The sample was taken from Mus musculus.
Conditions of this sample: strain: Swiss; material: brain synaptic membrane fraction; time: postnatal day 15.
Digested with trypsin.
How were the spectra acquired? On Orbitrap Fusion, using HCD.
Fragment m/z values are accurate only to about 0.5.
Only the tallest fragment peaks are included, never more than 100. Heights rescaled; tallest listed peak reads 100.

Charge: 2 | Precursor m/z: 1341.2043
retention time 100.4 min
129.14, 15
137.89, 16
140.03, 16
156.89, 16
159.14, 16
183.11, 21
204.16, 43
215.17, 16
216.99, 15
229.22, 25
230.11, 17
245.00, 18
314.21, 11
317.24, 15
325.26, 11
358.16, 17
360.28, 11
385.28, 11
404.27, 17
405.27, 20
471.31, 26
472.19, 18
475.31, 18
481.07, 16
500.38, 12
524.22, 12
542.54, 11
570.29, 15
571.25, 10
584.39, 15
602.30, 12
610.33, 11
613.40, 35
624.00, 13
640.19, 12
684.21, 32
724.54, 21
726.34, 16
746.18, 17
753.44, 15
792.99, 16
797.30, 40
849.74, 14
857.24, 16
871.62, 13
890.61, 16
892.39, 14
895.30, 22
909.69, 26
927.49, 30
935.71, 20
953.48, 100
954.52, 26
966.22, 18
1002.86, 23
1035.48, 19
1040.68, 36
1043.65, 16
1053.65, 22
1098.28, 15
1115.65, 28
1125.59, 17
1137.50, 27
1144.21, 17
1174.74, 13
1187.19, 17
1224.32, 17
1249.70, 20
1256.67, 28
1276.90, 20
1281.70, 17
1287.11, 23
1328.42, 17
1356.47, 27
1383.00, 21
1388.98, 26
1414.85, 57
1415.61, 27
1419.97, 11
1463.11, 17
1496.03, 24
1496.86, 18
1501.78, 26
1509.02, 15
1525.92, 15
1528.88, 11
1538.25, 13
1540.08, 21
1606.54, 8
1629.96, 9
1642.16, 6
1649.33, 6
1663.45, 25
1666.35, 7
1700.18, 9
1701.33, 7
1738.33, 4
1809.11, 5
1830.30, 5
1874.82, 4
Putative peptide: LDEILAAAQQTISASESPGPGGLASLGK
Probability: 99%
Runners-up: none in contention
Precursor mass error: +0.8 ppm
Bond coverage: 14 of 27
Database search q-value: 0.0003
From protein: SH3 and multiple ankyrin repeat domains protein 1 (Shank1, D3YZU1)
Location: 830-857
Taxon: Mus musculus
Measured neutral mass: 2680.394 Da
Matched peaks:
204.16,y_2
317.24,y_3
404.27,y_4
475.31,y_5
953.48,y_11
1040.68,y_12
1256.67,y_14
1414.85,y_16
229.22,b_2
358.16,b_3
471.31,b_4
584.39,b_5
726.34,b_7
1053.65,b_10
129.14,y_1-H2O
1249.70,b_12-H2O
1809.11,b_18-NH3
954.52,y_11 M+1